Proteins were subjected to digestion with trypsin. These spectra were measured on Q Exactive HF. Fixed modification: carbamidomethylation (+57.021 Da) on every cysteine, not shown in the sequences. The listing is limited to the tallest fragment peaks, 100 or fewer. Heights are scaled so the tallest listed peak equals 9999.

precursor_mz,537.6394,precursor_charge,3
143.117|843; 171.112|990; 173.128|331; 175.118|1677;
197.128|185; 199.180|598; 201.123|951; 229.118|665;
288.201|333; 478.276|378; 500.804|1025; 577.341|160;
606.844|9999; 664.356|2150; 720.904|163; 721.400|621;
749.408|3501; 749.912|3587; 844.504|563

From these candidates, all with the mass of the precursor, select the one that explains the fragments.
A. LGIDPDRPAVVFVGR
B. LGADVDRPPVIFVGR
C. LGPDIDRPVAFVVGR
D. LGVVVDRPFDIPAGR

Option A. Matching b and y ions: 10 for A, 5 for B, 7 for C and 4 for D.

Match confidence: 0.99
Fragment ions:
a2	143.12
b2	171.11
y1	175.12
internal ID-CO	201.12
internal ID	229.12
y4	478.28
y9++	500.80
y5	577.34
y11++	606.84
y12++	664.36
y13++	720.90
y14++	749.41
y14++ iso1	749.91
y8	844.50